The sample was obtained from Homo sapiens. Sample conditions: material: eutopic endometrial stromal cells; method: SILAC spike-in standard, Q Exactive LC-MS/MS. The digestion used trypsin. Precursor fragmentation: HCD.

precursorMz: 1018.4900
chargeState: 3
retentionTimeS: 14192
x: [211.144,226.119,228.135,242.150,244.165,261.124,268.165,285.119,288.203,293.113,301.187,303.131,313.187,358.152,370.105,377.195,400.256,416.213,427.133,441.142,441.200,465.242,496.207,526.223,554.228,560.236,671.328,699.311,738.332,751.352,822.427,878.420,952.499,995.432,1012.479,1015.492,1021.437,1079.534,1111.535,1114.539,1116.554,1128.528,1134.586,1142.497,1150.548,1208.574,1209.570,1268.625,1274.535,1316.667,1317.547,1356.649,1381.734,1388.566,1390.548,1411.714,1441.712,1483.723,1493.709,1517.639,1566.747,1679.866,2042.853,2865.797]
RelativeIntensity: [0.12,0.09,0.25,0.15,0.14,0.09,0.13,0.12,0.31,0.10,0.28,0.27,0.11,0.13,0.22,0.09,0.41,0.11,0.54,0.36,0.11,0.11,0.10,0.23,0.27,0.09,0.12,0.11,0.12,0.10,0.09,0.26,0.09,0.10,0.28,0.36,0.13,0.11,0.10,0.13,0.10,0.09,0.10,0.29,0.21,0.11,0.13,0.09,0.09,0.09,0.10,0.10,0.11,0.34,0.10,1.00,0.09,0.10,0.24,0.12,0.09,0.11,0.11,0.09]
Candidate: STNINFYEISSDGNVPSIVHSFEDVGPK via the M+1 peak
Match confidence: 75%
Other possibilities: STNIN[Deamidated]FYEISSDGNVPSIVHSFEDVGPK (confidence 10%); STNINFYEISSDGN[Deamidated]VPSIVHSFEDVGPK (confidence 5%)
Observed mass: 3052.448 Da (M+1 peak)
Fragment assignments, assuming the first:
  244.165 y2
  285.119 b3-H2O
  301.187 y3
  303.131 b3
  400.256 y4
  416.213 b4
  878.420 y8
  1012.479 precursor-NH3³⁺
  1015.492 y9
  1114.539 y10
  1411.714 y13